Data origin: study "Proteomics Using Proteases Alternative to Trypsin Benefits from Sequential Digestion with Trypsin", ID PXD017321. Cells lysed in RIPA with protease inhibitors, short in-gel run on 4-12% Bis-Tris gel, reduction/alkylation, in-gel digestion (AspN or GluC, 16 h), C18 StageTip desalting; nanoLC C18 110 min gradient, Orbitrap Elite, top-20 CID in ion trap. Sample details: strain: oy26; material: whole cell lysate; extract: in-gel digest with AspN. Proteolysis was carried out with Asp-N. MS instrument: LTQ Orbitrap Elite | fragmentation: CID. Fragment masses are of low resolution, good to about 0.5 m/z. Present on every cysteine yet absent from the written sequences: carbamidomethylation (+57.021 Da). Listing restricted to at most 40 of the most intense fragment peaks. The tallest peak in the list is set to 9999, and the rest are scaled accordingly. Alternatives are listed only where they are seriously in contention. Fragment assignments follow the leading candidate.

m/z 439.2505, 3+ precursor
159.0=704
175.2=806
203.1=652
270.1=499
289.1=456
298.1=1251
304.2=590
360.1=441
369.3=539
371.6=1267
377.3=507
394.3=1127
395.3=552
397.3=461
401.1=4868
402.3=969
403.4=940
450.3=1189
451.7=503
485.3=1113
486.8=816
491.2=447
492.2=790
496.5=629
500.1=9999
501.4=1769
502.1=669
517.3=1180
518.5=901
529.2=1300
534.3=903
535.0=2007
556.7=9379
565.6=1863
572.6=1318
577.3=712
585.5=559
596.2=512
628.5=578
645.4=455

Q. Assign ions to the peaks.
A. 517.3 (y4), 645.4 (y5), 451.7 (y7(2+)), 501.4 (y8(2+)), 565.6 (y9(2+)), 401.1 (y10(3+)), 485.3 (b5), 529.2 (b9(2+)), 585.5 (b10(2+)), 298.1 (b3-17), 397.3 (b4-17)

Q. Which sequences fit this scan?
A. DAKVAWQEKLK (99%)